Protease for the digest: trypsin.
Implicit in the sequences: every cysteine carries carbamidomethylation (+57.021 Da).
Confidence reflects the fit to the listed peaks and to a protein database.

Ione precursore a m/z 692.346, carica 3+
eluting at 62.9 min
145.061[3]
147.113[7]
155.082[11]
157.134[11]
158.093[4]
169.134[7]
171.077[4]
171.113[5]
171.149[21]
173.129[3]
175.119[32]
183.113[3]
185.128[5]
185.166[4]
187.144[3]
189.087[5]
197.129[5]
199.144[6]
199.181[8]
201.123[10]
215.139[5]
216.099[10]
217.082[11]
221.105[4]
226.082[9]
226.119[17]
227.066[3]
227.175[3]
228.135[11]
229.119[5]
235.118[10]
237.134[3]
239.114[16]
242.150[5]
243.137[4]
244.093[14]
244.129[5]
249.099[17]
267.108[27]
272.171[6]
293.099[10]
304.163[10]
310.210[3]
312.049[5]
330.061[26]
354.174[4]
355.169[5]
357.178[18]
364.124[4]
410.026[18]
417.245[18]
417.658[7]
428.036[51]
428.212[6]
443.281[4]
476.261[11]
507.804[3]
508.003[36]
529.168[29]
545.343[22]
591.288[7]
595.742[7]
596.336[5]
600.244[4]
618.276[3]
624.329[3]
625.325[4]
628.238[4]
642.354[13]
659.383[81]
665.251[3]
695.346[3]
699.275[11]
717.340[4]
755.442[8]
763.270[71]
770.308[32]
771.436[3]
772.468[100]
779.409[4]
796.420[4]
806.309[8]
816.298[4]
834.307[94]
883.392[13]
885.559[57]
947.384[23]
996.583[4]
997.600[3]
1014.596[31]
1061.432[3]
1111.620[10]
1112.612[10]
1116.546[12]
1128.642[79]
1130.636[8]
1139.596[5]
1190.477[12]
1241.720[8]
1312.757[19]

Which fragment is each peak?
175.119 = y1, 304.163 = y2, 417.245 = y3, 545.343 = y4, 659.383 = y5, 772.468 = y6, 885.559 = y7, 443.281 = y7++, 1014.596 = y8, 507.804 = y8++, 1128.642 = y9, 1241.720 = y10, 1312.757 = y11, 267.108 = b2, 529.168 = b4, 763.270 = b6, 834.307 = b7, 417.658 = b7++, 947.384 = b8, 1061.432 = b9, 1190.477 = b10, 595.742 = b10++, 158.093 = y1-NH3, 642.354 = y5-NH3, 755.442 = y6-NH3, 996.583 = y8-H2O, 1111.620 = y9-NH3, 249.099 = b2-H2O, 364.124 = b3-H2O, 628.238 = b5-CH4SO, 699.275 = b6-CH4SO, 770.308 = b7-CH4SO, 816.298 = b7-H2O, 883.392 = b8-CH4SO, 239.114 = a2, 806.309 = a7, 157.134 = AI-CO internal, 185.128 = AI internal, 199.181 = LI-CO internal, 216.099 = NE-CO internal, 226.082 = NE-H2O internal, 227.175 = LI internal, 228.135 = IN internal, 244.093 = NE internal, 357.178 = INE internal, 428.212 = AINE internal

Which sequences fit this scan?
HEDM(ox)YAAINELINKLER (near certain, 99%)

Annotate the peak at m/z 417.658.
m/z 417.658 represents b7++, namely the first 7 residues (HEDMYAA), charge 2+.

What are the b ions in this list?
b2, b4, b6, b7, b8, b9 and b10.

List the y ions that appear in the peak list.
y1, y2, y3, y4, y5, y6, y7, y8, y9, y10 and y11.

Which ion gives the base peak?
Assignment for m/z 772.468: y6, i.e. the last 6 residues (INKLER), charge 1+.